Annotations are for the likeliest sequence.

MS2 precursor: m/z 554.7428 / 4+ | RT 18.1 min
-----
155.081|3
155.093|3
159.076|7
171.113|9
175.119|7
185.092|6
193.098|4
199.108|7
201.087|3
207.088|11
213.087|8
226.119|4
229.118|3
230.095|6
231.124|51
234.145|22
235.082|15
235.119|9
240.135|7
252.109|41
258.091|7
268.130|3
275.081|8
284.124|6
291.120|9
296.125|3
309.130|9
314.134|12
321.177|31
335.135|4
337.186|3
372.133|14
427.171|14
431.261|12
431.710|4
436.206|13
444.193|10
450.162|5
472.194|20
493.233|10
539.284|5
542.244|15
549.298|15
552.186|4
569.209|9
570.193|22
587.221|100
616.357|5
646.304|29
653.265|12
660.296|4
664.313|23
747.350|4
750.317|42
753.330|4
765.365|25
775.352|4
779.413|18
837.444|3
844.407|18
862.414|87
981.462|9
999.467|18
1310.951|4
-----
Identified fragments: y2 at 234.145 | y3 at 321.177 | y4 at 436.206 | y6 at 664.313 | y7 at 765.365 | y8 at 862.414 | y8(2+) at 431.710 | y9 at 999.467 | b2 at 252.109 | b3 at 309.130 | b4 at 472.194 | b5 at 587.221 | y6-H2O at 646.304 | y7-H2O at 747.350 | y8-H2O at 844.407 | y9-H2O at 981.462 | b2-NH3 at 235.082 | b3-H2O at 291.120 | b5-H2O at 569.209 | b5-NH3 at 570.193 | PT-CO internal at 171.113 | DP-CO internal at 185.092 | PT internal at 199.108 | DP internal at 213.087 | DL internal at 229.118 | PC(+57.02)-CO internal at 230.095 | HP internal at 235.119 | PC(+57.02) internal at 258.091 | C(+57.02)N internal at 275.081 | PTD-H2O internal at 296.125 | PTD internal at 314.134 | NGY internal at 335.135 | PC(+57.02)N internal at 372.133 | NGYD internal at 450.162 | PTDLD internal at 542.244
Assignment: HNGYDPC(+57.02)NMKHPTDLDSSK
Probability: 99%
PTMs: carbamidomethylation on C7 | Calculated monoisotopic mass: 2214.9423 Da | Share of listed intensity explained: 69% | Precursor neutral mass: 2214.942 Da | Residues whose order the peaks leave open: H1-N2, P6-K10, D14-L15, S18-K19

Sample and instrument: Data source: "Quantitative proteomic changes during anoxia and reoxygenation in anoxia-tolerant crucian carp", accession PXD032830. Sample details: organism: Carassius carassius. Digestion enzyme: trypsin. The mass spectrometer was Q Exactive.